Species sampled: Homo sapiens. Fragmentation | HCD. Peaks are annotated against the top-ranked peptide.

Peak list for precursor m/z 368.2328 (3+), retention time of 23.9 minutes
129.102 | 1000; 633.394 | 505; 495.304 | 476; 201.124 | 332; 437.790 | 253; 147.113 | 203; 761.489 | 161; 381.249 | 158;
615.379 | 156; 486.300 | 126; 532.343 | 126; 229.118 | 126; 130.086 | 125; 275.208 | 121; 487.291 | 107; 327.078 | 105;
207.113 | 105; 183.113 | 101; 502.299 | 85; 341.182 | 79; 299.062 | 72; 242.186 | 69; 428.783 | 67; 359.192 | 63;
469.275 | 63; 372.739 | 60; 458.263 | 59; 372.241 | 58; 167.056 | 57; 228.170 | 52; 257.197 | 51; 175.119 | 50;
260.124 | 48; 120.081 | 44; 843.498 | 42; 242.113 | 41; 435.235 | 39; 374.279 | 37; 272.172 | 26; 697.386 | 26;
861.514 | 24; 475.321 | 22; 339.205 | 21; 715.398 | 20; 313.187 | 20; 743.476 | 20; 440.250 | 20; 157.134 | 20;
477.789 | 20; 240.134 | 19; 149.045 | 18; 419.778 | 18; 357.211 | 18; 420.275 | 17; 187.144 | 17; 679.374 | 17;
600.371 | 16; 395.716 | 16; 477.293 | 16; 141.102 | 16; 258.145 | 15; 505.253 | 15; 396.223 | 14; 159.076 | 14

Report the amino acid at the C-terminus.
Lysine, i.e. K.

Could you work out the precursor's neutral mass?
Neutral mass: 1101.677 Da; formula: (m/z − 1.00728) × 3.

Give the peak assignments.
{"y1": 147.113, "y2": 275.208, "y3": 374.279, "y4": 475.321, "y5": 532.343, "y6": 633.394, "y7": 761.489, "y7^2": 381.249, "y8^2": 437.790, "y9^2": 495.304, "b2": 229.118, "y1-H2O": 129.102, "y1-NH3": 130.086, "y2-H2O": 257.197, "y6-H2O": 615.379, "y7-H2O": 743.476, "y7-H2O^2": 372.241, "y7-NH3^2": 372.739, "y8-H2O^2": 428.783, "y9-H2O^2": 486.300, "a2": 201.124, "TG internal": 159.076, "VK internal": 228.170, "GTV-H2O internal": 240.134, "TGT-H2O internal": 242.113, "LK internal": 242.186, "GTV internal": 258.145, "TGT internal": 260.124, "DLK internal": 357.211, "TGTV internal": 359.192, "DLKT internal": 458.263}

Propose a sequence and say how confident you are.
LDLKTGTVKK
Chance of being right: 0.99
Could also be: none in contention

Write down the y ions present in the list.
y1, y2, y3, y4, y5, y6, y7, y8 and y9.